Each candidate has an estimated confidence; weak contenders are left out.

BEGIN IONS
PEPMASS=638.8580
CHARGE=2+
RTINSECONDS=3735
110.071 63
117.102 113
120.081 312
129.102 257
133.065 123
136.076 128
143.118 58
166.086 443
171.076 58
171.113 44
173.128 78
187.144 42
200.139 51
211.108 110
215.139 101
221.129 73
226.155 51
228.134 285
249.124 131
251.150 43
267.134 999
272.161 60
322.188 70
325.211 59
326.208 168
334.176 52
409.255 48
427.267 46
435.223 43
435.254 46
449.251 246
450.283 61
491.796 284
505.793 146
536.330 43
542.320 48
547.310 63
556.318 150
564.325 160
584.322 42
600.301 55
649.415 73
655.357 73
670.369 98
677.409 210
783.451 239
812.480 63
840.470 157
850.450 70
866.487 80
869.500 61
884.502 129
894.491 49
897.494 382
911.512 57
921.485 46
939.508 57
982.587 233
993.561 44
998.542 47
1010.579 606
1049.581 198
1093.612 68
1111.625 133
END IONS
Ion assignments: 166.086: y1; 267.134: y2; 600.301: y5; 850.450: y7; 921.485: y8; 1049.581: y9; 228.134: b2; 427.267: b4; 564.325: b5; 677.409: b6; 840.470: b7; 897.494: b8; 449.251: b8 2+; 1010.579: b9; 505.793: b9 2+; 1111.625: b10; 556.318: b10 2+; 249.124: y2-H2O; 211.108: b2-NH3; 409.255: b4-H2O; 993.561: b9-NH3; 1093.612: b10-H2O; 547.310: b10-H2O 2+; 200.139: a2; 536.330: a5; 649.415: a6; 812.480: a7; 869.500: a8; 982.587: a9; 143.118: internal-GI-CO; 171.113: internal-GI; 187.144: internal-IT-CO; 215.139: internal-IT; 251.150: internal-HI; 272.161: internal-GIT; 322.188: internal-AHI; 334.176: internal-IYG; 435.223: internal-YGIT; 450.283: internal-KAHI; 110.071: Imm-H; 120.081: Imm-F; 136.076: Imm-Y
ID: VQKAHIYGITF [99%]
Theoretical neutral mass: 1275.6976 Da | Precursor mass error: +3.0 ppm | Bonds covered: 9 of 10 | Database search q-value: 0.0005 | Taxon: Homo sapiens | Neutral mass: 1275.701 Da

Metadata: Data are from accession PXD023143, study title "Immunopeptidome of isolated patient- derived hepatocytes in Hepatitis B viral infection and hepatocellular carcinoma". Organism: Homo sapiens. Recorded for this sample: extract: HLA-I bound peptides (immunoprecipitation). The samples were not digested with a protease. Fragment spectra were generated by HCD and measured on Orbitrap Fusion Lumos.